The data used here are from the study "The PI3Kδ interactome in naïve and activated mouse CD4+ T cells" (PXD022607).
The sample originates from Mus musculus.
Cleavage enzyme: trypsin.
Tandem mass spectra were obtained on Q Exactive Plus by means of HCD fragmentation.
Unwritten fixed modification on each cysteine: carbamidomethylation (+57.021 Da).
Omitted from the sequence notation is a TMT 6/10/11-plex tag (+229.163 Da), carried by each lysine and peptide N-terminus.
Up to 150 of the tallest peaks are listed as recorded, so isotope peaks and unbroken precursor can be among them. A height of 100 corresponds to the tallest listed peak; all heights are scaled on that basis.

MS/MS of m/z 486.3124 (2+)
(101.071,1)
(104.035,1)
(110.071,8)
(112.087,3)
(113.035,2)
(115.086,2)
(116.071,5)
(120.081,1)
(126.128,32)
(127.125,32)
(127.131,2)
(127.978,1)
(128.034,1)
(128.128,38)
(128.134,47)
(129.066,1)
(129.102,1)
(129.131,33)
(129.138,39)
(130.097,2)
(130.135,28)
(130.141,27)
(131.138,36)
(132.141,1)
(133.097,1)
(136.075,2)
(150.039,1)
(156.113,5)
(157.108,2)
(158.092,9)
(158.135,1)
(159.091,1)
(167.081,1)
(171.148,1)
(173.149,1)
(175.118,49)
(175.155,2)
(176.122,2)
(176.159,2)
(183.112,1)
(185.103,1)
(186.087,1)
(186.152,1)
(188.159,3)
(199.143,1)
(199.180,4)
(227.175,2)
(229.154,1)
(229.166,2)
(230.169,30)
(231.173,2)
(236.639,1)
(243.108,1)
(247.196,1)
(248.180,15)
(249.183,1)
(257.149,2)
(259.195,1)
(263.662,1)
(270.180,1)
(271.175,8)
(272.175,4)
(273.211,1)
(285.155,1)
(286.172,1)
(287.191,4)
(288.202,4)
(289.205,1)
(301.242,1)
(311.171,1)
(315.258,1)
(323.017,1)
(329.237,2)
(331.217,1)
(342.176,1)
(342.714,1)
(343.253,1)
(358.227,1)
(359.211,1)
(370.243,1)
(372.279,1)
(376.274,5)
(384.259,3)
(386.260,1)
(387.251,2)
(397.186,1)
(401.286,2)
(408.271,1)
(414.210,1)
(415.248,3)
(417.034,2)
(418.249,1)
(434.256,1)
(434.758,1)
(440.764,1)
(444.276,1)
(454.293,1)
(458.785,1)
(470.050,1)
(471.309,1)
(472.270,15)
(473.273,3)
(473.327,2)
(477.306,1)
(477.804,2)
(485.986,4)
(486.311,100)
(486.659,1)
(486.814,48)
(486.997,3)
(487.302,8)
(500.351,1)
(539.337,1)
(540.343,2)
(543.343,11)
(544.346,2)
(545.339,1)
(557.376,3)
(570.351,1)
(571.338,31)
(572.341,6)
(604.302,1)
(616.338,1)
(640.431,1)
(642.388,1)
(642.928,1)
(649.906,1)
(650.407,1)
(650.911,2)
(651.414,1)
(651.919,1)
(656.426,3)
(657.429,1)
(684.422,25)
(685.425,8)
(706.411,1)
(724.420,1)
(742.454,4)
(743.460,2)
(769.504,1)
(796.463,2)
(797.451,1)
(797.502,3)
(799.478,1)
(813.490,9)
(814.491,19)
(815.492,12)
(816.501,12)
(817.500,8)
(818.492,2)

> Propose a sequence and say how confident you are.
GQGVLIR
Confidence: firm

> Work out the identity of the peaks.
Imm-Q (101.071), Imm-R-17 (112.087), reporter ion (126.128), reporter ion (127.125), reporter ion (127.131), reporter ion (128.128), reporter ion (128.134), reporter ion (129.131), reporter ion (129.138), reporter ion (130.135), reporter ion (130.141), reporter ion (131.138), reporter ion isotope (132.141), y1-18 (157.108), y1-17 (158.092), y1 (175.118), y1 isotope (176.122), int(QG) (186.087), int(LI-28) (199.180), int(LI) (227.175), tag ion (230.169), tag ion isotope (231.173), a1 (259.195), int(GVL) (270.180), y2-17 (271.175), int(QGV) (285.155), b1 (287.191), y2 (288.202), y2 isotope (289.205), y3-17 (384.259), a2 (387.251), y3 (401.286), b2 (415.248), a3 (444.276), b3 (472.270), b3 isotope (473.273), prec-18^2+ (477.306), prec-17^2+ (477.804), prec^2+ (486.311), prec^2+ isotope (486.814), y4 (500.351), y5-17 (540.343), a4 (543.343), a4 isotope (544.346), y5 (557.376), b4 (571.338), b4 isotope (572.341), a5 (656.426), a5 isotope (657.429), b5 (684.422), b5 isotope (685.425), b6 (797.502)

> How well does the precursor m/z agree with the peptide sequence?
m/z (calc) = 486.3136; error = -2.5 ppm.

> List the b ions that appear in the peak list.
b1, b2, b3, b4, b5 and b6.

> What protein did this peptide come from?
Nck-associated protein 1-like (Nckap1l, Q8K1X4), residues 22 to 28.